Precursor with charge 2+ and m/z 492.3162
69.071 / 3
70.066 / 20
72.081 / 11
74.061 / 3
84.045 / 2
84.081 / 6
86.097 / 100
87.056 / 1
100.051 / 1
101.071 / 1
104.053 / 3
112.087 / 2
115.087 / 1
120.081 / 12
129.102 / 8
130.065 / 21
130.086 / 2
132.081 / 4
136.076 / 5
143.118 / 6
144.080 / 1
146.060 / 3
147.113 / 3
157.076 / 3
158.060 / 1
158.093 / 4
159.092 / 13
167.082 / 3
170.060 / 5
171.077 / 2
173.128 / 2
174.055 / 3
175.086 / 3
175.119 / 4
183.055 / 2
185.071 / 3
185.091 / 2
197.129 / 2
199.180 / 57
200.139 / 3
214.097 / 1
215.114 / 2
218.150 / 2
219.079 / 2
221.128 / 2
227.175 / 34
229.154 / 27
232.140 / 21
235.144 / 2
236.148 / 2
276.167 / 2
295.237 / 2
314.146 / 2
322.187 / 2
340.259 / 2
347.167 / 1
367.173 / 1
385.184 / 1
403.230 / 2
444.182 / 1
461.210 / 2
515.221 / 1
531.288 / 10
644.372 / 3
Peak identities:
147.113: y1 +K
218.150: y2 +A
403.230: y5 +GGA
531.288: y7 +GA
644.372: y8 +I
227.175: b2 +IL
340.259: b3 +I
129.102: y1-H2O
130.086: y1-NH3
200.139: y2-H2O
199.180: a2
84.081: imm(K-NH3)
86.097: imm(L/I)
Sequence: ILIIGAGGAAK
Chance of being right: 99%
Molecular formula: C45H82N12O12; Monoisotopic mass: 982.6175 Da; Share of listed intensity explained: 50%; From protein: Shikimate dehydrogenase (NADP(+)) (aroE, A0A0B6AE40); Location: 123-133; Protein's organism: Priestia megaterium

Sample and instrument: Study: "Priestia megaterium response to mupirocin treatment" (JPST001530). The sample analysed here came from Priestia megaterium NBRC 15308 = ATCC 14581. The study examines the expression of two isoleucyl-tRNA synthetase genes (ileS1, constitutive; ileS2, stress-induced and conferring mupirocin resistance) in Priestia megaterium. Cells were grown under control conditions and with mupirocin, and their proteomes were analysed. Proteomic analysis of Priestia megaterium cells on a Q Exactive mass spectrometer. Sample details: strain: NBRC 15308 (ATCC 14581). The digest was prepared with trypsin. Note that the instrument was Q Exactive.